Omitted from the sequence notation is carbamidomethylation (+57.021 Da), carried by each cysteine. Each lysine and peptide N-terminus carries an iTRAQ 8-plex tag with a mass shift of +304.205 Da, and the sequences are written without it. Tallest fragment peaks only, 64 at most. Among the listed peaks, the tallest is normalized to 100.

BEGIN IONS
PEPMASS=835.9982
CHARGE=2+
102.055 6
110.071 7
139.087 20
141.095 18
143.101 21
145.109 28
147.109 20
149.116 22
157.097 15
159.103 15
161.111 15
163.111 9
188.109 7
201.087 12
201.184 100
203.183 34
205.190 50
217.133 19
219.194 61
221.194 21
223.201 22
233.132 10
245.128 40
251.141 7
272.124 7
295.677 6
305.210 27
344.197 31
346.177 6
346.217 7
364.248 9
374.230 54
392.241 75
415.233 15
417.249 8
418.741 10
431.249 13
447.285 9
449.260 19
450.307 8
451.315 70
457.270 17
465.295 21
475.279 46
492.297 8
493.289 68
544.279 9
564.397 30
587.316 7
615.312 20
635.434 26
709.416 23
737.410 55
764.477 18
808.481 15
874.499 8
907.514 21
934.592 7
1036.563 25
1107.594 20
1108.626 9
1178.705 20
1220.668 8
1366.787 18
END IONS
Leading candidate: STPFVAEALK 99%
Elemental formula: C63[13C]14H127N17[15N]2O21
Calculated monoisotopic mass: 1669.9864 Da
Precursor error: -2.7 ppm
Matched intensity: 45%
Bonds covered: 7 of 9
Source protein: uroporphyrinogen decarboxylase (PTTT1_LOCUS46383, A0A8J9SHH4)
Species: Phaeodactylum tricornutum
Observed mass: 1669.982 Da
Residues the ladder does not order: P3-F4, V5-A6
Fragment matches: y(1) at 451.315, y(2) at 564.397, y(3) at 635.434, y(4) at 764.477, y(6) at 934.592, y(8) at 1178.705, b(1) at 392.241, b(2) at 493.289, b(4) at 737.410, b(6) at 907.514, b(7) at 1036.563, b(8) at 1107.594, b(9) at 1220.668, b(2)-H2O at 475.279, a(1) at 364.248, a(2) at 465.295, a(4) at 709.416, AEA internal at 272.124, PFV internal at 344.197, PFVA internal at 415.233, PFVAEA internal at 615.312, imm. E at 102.055, intact tag at 305.210

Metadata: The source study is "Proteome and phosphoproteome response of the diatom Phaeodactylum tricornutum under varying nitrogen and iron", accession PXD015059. The sample was sourced from Phaeodactylum tricornutum. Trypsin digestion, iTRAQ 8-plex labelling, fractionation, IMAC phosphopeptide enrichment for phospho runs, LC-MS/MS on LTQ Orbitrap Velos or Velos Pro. Recorded for this sample: material: cells. Protease used: trypsin. Spectra from LTQ Orbitrap Velos.